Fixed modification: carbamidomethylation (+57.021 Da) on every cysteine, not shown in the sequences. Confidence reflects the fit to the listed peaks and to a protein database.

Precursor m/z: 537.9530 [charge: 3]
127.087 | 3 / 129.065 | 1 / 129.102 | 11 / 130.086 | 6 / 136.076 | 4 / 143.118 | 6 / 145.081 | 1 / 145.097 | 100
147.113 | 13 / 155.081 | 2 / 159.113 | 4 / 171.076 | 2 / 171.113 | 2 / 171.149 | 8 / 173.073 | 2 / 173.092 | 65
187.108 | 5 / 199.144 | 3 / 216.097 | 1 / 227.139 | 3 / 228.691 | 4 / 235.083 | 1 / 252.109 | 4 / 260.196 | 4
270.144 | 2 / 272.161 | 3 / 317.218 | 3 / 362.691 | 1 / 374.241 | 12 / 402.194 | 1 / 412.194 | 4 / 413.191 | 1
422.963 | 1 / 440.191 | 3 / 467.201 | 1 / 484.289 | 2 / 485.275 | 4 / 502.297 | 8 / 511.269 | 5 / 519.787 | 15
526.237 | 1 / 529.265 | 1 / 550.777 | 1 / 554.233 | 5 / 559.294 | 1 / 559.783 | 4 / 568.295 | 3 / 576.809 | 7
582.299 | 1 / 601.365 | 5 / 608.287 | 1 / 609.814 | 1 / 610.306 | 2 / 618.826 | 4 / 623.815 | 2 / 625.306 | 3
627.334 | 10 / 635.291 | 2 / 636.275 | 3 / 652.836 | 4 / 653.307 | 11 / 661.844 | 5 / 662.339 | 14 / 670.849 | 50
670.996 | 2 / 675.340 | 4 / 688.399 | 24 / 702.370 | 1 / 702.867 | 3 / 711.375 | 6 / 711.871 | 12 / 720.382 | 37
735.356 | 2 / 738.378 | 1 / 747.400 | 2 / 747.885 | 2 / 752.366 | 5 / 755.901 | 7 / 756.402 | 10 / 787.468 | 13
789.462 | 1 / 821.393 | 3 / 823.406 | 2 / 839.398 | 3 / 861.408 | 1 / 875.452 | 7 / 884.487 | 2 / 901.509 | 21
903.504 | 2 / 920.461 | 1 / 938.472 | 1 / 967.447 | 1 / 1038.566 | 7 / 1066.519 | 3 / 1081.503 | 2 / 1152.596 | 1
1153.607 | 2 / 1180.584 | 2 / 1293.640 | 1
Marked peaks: y1-H2O = 129.102, y1-NH3 = 130.086, int. AV-CO = 143.118, a2 = 145.097, y1 = 147.113, b2-H2O = 155.081, y3^2 = 159.113, int. AV = 171.113, b2 = 173.092, int. VS = 187.108, int. TN = 216.097, int. NH = 252.109, y2 = 260.196, b3 = 272.161, y3 = 317.218, y4 = 374.241, b8^2 = 413.191, int. STNH = 440.191, int. TNHN = 467.201, y5-NH3 = 485.275, y5 = 502.297, y10-NH3^2 = 511.269, y10^2 = 519.787, y11-NH3^2 = 568.295, y11^2 = 576.809, y6 = 601.365, y12^2 = 627.334, y13-H2O^2 = 661.844, y13-NH3^2 = 662.339, y13^2 = 670.849, y7 = 688.399, y14-H2O^2 = 711.375, y14-NH3^2 = 711.871, y14^2 = 720.382, y15^2 = 755.901, y15^2 isotope = 756.402, y8 = 787.468, y9-NH3 = 884.487, y9 = 901.509, y10 = 1038.566
Sequences that fit:
#1 TAVSTNHNVSVQGGLK, probability 0.75
#2 other, probability 0.25

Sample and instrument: Protein digestion was performed with trypsin. Tandem mass spectra were obtained on Q Exactive HF by means of HCD fragmentation.